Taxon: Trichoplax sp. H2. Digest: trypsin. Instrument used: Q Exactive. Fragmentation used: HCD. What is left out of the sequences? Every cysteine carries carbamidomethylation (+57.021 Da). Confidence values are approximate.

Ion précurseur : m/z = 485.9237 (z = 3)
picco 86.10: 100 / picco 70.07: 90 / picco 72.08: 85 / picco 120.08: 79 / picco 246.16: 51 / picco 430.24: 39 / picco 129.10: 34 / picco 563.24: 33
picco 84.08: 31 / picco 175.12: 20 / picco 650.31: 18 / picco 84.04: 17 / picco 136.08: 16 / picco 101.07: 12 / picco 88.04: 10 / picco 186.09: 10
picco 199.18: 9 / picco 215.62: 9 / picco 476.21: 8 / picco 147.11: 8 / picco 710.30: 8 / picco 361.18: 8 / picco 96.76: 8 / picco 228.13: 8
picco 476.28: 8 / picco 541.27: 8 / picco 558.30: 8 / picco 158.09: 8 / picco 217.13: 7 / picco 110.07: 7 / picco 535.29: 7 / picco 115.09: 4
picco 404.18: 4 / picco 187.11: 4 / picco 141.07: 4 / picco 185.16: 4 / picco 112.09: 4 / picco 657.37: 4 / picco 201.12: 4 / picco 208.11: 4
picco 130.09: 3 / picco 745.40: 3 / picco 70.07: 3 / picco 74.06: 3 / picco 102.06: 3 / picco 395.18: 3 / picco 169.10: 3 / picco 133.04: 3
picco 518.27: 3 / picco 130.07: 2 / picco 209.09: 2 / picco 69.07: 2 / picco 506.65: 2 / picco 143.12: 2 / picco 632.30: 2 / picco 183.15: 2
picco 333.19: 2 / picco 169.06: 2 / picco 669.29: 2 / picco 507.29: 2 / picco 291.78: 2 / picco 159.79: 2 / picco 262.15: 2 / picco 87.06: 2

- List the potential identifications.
  - ANADVSGAIVQPASR, 0.99

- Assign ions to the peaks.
  70.07 -> imm P, 72.08 -> imm V, 84.04 -> imm Q-NH3, 86.10 -> imm L/I, 87.06 -> imm N, 88.04 -> imm D, 101.07 -> imm Q, 112.09 -> imm R-NH3, 158.09 -> a2, 169.06 -> b2-NH3, 169.10 -> int. PA, 175.12 -> y1, 186.09 -> b2, 187.11 -> int. VS, 215.62 -> y4²⁺, 228.13 -> int. VQ, 262.15 -> y2, 333.19 -> y3, 430.24 -> y4, 541.27 -> y5-NH3, 558.30 -> y5, 657.37 -> y6, 669.29 -> b8-NH3
Probable second peptide in the scan: KVGSYDPFSDDAR [z=3] - 246.16 -> y2, 361.18 -> y3, 476.21 -> y4, 535.29 -> b5, 563.24 -> y5, 650.31 -> b6